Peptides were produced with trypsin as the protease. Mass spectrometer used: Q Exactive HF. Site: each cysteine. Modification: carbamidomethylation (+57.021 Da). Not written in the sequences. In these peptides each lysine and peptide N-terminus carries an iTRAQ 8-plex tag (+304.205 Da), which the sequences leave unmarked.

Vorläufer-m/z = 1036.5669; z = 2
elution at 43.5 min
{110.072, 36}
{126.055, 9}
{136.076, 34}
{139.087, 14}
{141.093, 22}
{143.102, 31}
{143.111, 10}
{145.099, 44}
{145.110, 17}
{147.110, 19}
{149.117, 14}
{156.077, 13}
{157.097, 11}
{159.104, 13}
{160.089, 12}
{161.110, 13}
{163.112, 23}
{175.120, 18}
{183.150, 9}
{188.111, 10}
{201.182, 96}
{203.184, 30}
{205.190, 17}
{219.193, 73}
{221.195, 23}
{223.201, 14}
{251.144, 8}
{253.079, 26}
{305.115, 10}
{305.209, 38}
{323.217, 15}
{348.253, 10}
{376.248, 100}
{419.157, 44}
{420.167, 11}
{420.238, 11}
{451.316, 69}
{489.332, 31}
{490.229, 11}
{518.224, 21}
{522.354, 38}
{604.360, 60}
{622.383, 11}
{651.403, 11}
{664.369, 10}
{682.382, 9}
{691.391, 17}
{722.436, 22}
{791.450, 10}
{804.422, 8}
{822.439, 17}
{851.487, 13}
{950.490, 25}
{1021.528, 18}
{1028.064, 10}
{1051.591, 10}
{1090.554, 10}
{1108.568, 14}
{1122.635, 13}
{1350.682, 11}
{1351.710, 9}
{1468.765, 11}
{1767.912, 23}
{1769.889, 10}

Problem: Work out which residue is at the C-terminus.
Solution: The residue is lysine (K).

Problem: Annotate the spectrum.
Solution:
  348.253 a_1+
  376.248 b_1+
  451.316 y_1+
  489.332 b_2+
  522.354 y_2+
  604.360 b_3+
  651.403 y_3+
  691.391 b_4+
  722.436 y_4+
  804.422 b_5-H2O+
  822.439 b_5+
  851.487 y_5+
  950.490 b_6+
  1021.528 b_7+
  1028.064 precursor-NH3++
  1051.591 y_7+
  1090.554 b_8-H2O+
  1108.568 b_8+
  1122.635 y_8+
  1350.682 b_10+
  1468.765 y_11+

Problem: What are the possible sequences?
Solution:
- AIDSMQASLEAEAK | high